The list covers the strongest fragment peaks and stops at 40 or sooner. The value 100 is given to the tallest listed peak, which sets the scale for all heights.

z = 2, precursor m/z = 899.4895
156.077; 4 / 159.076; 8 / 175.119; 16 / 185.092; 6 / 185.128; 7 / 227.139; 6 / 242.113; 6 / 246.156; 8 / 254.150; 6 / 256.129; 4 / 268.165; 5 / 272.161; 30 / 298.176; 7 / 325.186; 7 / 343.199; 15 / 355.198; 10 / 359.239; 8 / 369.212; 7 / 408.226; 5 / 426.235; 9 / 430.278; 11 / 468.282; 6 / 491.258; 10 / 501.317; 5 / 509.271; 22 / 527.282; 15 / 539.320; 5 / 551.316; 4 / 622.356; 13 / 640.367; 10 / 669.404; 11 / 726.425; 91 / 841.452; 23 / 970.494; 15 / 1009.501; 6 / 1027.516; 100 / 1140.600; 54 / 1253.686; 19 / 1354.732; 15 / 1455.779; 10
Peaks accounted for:
y1 175.119
y2 246.156
y3 359.239
y4 430.278
y5 501.317
y7 669.404
y8 726.425
y9 841.452
y10 970.494
y11 1027.516
y12 1140.600
y13 1253.686
y14 1354.732
y15 1455.779
b2 159.076
b3 272.161
b4 343.199
y11-H2O 1009.501
b3-H2O 254.150
b4-H2O 325.186
b5-H2O 426.235
b6-H2O 527.282
b7-H2O 640.367
int(AL) 185.128
Sequences that fit:
1. SALATTLLGEDGPAAALAR: confident
Mods: none
Elemental formula: C77H132N22O27
Calculated mass: 1796.9632 Da
Precursor error: +0.7 ppm
Intensity explained: 81%
Bond coverage: 16 of 18
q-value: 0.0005
Organism: Spodoptera frugiperda
Precursor neutral mass: 1796.964 Da

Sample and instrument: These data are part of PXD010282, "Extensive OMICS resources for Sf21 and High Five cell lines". Species in the dataset: Spodoptera frugiperda and Trichoplusia ni. Conditions of this sample: strain: Sf21; material: cells; extract: tryptic peptides, high pH reversed-phase prefractionated; method: MaxQuant Andromeda peak list, HCD FTMS. The digesting enzyme was trypsin. The peak lists were processed by MaxQuant, which moves fragments of known charge to their 1+ m/z.